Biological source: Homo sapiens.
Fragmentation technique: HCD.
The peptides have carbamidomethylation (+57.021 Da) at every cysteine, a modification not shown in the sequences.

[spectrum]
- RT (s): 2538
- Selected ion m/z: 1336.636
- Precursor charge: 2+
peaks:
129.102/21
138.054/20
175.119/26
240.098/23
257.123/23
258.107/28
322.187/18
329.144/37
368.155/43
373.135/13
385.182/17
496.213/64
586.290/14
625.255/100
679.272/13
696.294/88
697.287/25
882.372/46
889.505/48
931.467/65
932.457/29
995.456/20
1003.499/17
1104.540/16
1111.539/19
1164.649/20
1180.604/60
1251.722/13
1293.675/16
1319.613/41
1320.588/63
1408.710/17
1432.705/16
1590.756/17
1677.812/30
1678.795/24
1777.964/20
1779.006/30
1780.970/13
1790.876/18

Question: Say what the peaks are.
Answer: b5 = 625.255 | b6 = 696.294 | b4 = 496.213 | b7 = 882.372 | b3 = 368.155 | internal QEA = 329.144 | y16 = 1677.812 | y8 = 932.457 | internal QE = 258.107 | b2 = 240.098 | internal QQ = 257.123 | y1-18 = 129.102 | b8 = 995.456 | internal QQQ = 385.182 | y9 = 1003.499 | y10 = 1104.540 | y13 = 1432.705 | y5 = 586.290 | b6-17 = 679.272

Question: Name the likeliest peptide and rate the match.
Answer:
* [Gln->pyro-Glu]-QQQQEAWLSSASLQTAFQANHSTK (98%)